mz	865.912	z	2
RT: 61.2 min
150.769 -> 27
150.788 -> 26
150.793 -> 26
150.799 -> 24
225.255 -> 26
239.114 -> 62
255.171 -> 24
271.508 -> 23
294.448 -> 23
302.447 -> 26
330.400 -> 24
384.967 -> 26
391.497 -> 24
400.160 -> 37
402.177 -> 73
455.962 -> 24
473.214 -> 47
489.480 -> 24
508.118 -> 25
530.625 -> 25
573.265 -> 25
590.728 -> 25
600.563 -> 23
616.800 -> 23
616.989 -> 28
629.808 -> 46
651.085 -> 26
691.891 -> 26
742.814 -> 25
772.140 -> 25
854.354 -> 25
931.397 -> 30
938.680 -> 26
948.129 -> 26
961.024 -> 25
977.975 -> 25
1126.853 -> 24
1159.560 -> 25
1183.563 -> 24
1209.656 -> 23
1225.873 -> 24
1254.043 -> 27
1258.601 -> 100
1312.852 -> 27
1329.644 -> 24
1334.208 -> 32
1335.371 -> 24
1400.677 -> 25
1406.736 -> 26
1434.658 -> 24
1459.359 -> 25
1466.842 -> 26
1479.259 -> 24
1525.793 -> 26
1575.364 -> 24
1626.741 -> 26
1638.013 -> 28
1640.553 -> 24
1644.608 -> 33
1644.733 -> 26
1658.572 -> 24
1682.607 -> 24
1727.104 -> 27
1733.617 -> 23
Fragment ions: y_5 (573.265), y_11 (1258.601), y_11++ (629.808), y_12 (1329.644), b_2 (239.114), b_3 (402.177), b_4 (473.214)
Best match: THYAPPLTYNPEDGR [90%]
Chemical formula: C77H111N21O25
Calculated mass: 1729.8060 Da
Bond coverage: 4 of 14
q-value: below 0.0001
Protein: DUF1499 domain-containing protein (CHLRE_11g468750v5, A8JC47)
Position in protein: 108-122
Organism: Chlamydomonas reinhardtii
Observed mass: 1729.809 Da
Residues whose order the peaks leave open: T1-H2, P5-N10, P11-R15

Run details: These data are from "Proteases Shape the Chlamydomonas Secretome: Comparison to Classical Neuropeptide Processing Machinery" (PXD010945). The sample was taken from Chlamydomonas reinhardtii. The sample: material: soluble secretome of mating gametes; extract: SDS-PAGE gel slice, tryptic digest. Protease used: trypsin. Source instrument: Orbitrap Fusion.